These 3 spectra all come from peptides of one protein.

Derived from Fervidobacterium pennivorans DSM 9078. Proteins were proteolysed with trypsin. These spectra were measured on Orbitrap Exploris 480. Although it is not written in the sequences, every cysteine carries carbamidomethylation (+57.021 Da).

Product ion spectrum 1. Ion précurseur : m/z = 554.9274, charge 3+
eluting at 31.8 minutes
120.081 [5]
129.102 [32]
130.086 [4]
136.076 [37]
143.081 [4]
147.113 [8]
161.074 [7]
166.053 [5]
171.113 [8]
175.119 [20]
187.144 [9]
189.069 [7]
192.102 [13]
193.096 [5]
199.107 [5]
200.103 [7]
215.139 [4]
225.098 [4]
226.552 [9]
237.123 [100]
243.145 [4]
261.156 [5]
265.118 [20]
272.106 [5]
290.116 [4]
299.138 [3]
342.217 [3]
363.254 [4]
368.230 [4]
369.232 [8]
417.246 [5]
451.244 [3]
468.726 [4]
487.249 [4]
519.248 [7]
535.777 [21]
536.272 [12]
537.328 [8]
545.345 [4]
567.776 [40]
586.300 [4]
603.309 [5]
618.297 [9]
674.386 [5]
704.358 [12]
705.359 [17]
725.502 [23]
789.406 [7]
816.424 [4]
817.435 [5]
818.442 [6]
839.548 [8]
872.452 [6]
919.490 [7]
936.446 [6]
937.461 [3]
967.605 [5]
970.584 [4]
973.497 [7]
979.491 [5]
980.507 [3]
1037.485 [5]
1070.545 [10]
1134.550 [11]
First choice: TYYTPTM[Oxidation]DEKLER - 0.99
Peaks accounted for:
136.08 Imm-Y
171.11 internal-TP-CO
175.12 y1
199.11 internal-TP
237.12 a2
265.12 b2
417.25 y3
468.73 y7++
487.25 y8-CH4SO++
519.25 y8++
535.78 y9-CH4SO++
545.35 y4
567.78 y9++
586.30 y10-CH4SO++
618.30 y10++
674.39 y5
789.41 y6
872.45 y7-CH4SO
936.45 y7
973.50 y8-CH4SO
1037.49 y8
1070.55 y9-CH4SO
1134.55 y9

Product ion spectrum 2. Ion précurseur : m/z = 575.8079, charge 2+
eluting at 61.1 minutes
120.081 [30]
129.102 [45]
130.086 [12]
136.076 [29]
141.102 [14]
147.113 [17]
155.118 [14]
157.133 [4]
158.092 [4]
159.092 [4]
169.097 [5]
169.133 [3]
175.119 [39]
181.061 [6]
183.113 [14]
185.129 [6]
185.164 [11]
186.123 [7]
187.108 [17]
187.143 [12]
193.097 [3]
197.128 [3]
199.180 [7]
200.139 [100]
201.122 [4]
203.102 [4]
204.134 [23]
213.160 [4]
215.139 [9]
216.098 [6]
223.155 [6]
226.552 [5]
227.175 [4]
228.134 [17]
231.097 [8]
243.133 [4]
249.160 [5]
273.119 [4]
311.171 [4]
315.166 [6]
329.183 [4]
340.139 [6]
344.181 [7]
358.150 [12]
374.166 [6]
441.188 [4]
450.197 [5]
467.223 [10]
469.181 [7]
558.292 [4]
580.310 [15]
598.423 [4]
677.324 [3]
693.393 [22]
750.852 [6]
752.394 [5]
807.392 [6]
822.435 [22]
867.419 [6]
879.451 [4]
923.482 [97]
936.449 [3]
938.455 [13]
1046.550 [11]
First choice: NITEIIYER - 0.99
Peaks accounted for:
136.08 Imm-Y
158.09 y1-NH3
175.12 y1
187.14 internal-IT-CO
197.13 internal-IT-H2O
199.18 internal-II-CO
200.14 a2
203.10 internal-TE-CO
215.14 internal-IT
227.18 internal-II
228.13 b2
231.10 internal-TE
243.13 internal-EI
311.17 b3-H2O
329.18 b3
344.18 internal-ITE
450.20 y3-NH3
467.22 y3
580.31 y4
693.39 y5
822.44 y6
923.48 y7

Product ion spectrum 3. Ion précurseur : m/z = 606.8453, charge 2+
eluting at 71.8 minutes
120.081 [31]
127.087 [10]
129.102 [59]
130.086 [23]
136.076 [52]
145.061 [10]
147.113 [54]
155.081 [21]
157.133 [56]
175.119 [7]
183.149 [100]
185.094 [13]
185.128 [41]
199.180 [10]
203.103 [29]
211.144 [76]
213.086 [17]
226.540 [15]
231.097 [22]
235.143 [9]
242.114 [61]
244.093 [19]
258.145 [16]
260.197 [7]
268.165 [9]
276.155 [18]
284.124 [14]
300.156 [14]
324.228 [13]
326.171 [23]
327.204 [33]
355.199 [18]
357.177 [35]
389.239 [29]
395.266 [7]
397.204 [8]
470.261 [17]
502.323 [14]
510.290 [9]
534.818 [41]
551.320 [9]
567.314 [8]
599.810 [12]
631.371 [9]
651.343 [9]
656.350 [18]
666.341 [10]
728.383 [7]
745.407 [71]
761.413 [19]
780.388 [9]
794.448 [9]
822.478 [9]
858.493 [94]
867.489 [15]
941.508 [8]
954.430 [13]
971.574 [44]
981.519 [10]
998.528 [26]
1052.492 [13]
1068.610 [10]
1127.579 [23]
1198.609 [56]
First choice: SGPLINEILEK - 0.99
Peaks accounted for:
129.10 y1-H2O
130.09 y1-NH3
145.06 b2
147.11 y1
242.11 b3
258.15 y2-H2O
268.17 internal-GPL
276.16 y2
324.23 internal-PLI
327.20 a4
355.20 b4
357.18 internal-INE
389.24 y3
470.26 internal-LINE
502.32 y4
534.82 y9++
567.31 internal-PLINE
631.37 y5
728.38 y6-NH3
745.41 y6
858.49 y7
971.57 y8
Probable co-eluting peptide: IADPIIAEGFKDQYLK, 3+, precursor 607.66. Ions: b2 185.13, y2 260.20, b3 300.16, b5 510.29, y4 551.32, y5 666.34, y7 941.51, y8 998.53, y9 1127.58, y10 1198.61

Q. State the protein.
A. tRNA nucleotidyltransferase/poly(A) polymerase (Ferpe_1431, H9UDA9).

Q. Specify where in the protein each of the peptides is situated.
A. NITEIIYER (457-465), TYYTPTMDEKLER (701-713), SGPLINEILEK (842-852).

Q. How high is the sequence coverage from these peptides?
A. Together they cover 33 out of 891 residues (4%).